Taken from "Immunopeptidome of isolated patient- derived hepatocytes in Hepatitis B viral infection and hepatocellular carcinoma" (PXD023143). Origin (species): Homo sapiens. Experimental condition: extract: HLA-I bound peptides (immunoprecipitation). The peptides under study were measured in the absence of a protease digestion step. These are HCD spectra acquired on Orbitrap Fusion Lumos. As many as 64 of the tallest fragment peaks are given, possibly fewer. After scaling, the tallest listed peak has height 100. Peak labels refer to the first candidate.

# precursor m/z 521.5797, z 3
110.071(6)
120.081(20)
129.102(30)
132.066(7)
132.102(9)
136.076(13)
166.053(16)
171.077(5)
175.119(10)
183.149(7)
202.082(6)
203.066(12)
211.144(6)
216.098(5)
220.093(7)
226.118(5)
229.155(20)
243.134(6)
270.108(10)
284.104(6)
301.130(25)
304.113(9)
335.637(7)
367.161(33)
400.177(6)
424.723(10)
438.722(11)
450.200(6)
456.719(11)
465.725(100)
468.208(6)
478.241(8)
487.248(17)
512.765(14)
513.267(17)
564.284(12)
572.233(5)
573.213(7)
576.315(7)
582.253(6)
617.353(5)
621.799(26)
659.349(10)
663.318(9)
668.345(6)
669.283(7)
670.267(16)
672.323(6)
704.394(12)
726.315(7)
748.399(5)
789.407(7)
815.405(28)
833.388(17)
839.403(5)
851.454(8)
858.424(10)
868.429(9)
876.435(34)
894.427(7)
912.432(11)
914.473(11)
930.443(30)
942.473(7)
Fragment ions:
y2 +NS: 220.093
b2 +YH: 301.130
b6: 789.407
b7 +S: 876.435
b7 2+: 438.722
b8 2+ +P: 487.248
b10 2+ +PG: 564.284
b11 2+ +D: 621.799
b12 2+ +T: 672.323
y2-H2O: 202.082
y2-NH3: 203.066
y3-NH3: 304.113
y6-H2O: 572.233
y6-NH3: 573.213
y7-H2O: 669.283
y7-NH3: 670.267
b7-H2O: 858.424
b8-H2O 2+: 478.241
b12-H2O 2+: 663.318
int. PGD: 270.108
int. PPGD: 367.161
int. PPGDT: 468.208
int. PPGDTN: 582.253
immonium H: 110.071
immonium F: 120.081
immonium Y: 136.076
Proposed peptide: YHKVNFSPPGDTNS - secure
Mods: none | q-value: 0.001 | Source protein: Hydroxymethylglutaryl-CoA synthase, mitochondrial (HMGCS2, P54868) | Taxon: Homo sapiens | Order not fixed by the main ion series: Y1-H2, K3-F6, P9-G10, N13-S14